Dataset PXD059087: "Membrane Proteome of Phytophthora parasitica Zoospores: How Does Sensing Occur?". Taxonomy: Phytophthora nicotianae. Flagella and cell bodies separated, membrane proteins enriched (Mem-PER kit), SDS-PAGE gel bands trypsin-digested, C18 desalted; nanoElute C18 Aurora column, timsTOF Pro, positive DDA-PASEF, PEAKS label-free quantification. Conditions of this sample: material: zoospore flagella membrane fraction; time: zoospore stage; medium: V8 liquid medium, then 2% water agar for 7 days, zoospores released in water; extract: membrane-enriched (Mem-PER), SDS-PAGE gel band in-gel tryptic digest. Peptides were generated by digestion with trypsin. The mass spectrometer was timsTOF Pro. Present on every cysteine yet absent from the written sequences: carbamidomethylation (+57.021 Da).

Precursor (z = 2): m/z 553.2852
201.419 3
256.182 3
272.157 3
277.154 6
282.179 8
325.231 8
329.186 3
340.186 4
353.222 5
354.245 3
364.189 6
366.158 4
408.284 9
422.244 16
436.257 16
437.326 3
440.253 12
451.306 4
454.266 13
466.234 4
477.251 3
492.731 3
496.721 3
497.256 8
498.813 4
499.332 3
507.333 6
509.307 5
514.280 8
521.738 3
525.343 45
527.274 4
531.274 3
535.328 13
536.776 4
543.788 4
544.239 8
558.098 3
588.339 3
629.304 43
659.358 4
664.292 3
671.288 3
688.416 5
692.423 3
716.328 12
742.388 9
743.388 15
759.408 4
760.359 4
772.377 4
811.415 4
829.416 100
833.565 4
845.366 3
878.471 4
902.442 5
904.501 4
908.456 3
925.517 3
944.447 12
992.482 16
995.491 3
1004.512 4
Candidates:
#1 IYSLDNAPGR, probability 0.99
Calculated monoisotopic mass: 1104.5564 Da | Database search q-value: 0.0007 | Order not shown by the fragments: N6-R10
Assigned peaks: 277.154 (b2) | 364.189 (b3) | 497.256 (y5-NH3) | 514.280 (y5) | 629.304 (y6) | 742.388 (y7) | 760.359 (b7-NH3) | 811.415 (y8-H2O) | 829.416 (y8) | 992.482 (y9)